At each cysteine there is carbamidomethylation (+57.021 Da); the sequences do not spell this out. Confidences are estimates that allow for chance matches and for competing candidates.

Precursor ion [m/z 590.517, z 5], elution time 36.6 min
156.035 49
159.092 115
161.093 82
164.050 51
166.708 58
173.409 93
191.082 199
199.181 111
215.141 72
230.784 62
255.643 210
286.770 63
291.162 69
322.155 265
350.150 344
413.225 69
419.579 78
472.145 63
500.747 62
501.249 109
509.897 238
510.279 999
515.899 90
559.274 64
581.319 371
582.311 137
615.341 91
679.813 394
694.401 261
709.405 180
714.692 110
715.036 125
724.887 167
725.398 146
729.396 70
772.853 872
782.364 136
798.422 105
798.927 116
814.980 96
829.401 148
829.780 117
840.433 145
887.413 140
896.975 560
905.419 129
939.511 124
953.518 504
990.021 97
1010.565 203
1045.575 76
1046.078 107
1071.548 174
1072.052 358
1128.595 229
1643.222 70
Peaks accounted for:
413.225 → y3 +THR
510.279 → y4 +P
255.643 → y4++
581.319 → y5 +A
291.162 → y5++
694.401 → y6 +L
709.405 → y12++
350.150 → b2 +YW
990.021 → b16++
1071.548 → b17++ +Y
714.692 → b17+++
953.518 → y8-NH3
322.155 → a2
501.249 → internal TVHY
159.092 → imm W
1072.052 → b17++ 13C
Plausible peptides:
- YWLTTVHYQEPIPRPPYILAPTHR (90%)
Modifications: none
Chemical formula: C141H206N36O34
Theoretical neutral mass: 2947.5497 Da
Explained intensity: 42%
Bonds covered: 8 of 23
Stretches of unproven order: Y1-W2, L3-I12, P13-P16, T22-R24

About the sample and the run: The specimen is from Ferrimicrobium acidiphilum DSM 19497. Recorded for this sample: strain: DSM 19497; material: cells. Proteins were proteolysed with trypsin. How were the spectra acquired? On Orbitrap Fusion, using HCD.